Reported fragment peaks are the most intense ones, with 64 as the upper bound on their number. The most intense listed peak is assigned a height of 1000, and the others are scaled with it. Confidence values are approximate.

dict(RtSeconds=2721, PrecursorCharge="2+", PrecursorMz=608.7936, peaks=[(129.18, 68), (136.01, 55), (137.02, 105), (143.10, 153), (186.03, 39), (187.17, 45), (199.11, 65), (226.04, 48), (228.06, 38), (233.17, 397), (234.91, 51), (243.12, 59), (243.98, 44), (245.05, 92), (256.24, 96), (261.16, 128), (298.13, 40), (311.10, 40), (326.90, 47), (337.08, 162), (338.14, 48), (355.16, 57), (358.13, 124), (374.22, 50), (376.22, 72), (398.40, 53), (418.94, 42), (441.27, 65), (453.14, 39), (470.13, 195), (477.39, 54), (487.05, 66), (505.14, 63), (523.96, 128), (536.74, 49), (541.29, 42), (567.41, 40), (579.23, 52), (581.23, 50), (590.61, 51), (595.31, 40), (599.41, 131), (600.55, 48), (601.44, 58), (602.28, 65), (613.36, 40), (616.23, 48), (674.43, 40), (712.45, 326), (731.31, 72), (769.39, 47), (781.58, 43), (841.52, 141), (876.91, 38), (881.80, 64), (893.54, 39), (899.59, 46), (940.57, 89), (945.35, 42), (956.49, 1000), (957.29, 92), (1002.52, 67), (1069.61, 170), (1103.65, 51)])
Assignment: FLDELEDEAK(+8.01) [99%]
Modified residues: a heavy SILAC label on K10
Calculated mass: 1215.5750 Da
Explained intensity: 50%
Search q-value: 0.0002
Source protein: Cytochrome c oxidase assembly factor 3 homolog, mitochondrial (COA3, Q9Y2R0)
Position in protein: 84-93
Protein's organism: Homo sapiens
Peak identities:
a2	233.17
b2-18	243.12
b2	261.16
y3	355.16
b3-18	358.13
b3	376.22
y4 or y8-18^2+	470.13
a4	477.39
y5-18	581.23
y5	599.41
y5 M+1	600.55
y6	712.45
y7	841.52
y8	956.49
y9	1069.61

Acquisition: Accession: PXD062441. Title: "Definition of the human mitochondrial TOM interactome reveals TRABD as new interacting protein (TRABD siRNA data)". The sample was obtained from Homo sapiens. The study maps the human mitochondrial TOM complex interactome and identifies TRABD as a new interactor. In this dataset, HEK293 cells were treated with TRABD siRNA or non-targeting siRNA, SILAC labelled, and lysates were mixed to measure the effect of TRABD knockdown on the cellular proteome, in four biological replicates with a label switch. Sample details: strain: HEK293 Flp-In T-REx; material: whole cell lysate; medium: SILAC DMEM high glucose with 10% dialyzed FBS; time: 72 h after siRNA transfection; silac mix: TRABD siRNA versus non-targeting siRNA. The peptides come from proteins digested with trypsin. Which instrument and fragmentation? Orbitrap Ascend and HCD. Fragment tolerance: 0.5 m/z.